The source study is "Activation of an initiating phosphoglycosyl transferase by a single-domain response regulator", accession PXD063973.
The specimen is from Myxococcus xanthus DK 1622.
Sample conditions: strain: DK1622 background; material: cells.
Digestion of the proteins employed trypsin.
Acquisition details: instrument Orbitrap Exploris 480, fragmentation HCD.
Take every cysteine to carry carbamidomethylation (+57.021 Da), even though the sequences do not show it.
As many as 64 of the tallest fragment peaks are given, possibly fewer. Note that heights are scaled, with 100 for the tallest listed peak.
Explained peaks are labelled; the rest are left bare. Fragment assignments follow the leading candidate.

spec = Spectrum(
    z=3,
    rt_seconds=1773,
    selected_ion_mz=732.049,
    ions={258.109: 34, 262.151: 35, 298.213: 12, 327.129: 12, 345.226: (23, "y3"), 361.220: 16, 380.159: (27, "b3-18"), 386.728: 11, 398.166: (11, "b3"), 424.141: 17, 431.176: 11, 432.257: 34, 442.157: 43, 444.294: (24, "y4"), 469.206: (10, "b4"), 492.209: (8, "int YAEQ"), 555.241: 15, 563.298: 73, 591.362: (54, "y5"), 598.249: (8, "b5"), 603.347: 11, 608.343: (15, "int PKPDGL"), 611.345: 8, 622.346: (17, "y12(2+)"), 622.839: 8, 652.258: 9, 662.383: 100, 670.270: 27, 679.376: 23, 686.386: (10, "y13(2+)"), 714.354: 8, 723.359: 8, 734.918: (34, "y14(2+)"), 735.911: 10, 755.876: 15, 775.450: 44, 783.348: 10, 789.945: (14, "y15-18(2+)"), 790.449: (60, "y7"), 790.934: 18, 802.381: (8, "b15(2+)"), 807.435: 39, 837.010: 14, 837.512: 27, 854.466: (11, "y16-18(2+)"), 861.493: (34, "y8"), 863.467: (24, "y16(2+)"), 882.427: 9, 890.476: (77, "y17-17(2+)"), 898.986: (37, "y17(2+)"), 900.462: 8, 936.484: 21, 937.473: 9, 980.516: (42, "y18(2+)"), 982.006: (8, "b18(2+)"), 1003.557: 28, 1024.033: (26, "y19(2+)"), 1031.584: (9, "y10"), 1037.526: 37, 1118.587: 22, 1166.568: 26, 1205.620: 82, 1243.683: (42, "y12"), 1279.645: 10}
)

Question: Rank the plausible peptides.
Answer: FSYAEQPKPDGLAQAFVIGR
Confidence in the match: 99%
Apparently also in the isolation window: EQSDLDLVMAVSR, 2+, precursor 731.86. Ions: b2 258.11, y2 262.15, y3 361.22, y4 432.26, y5 563.30, y7 775.45, y9 1003.56, y10 1118.59, y11 1205.62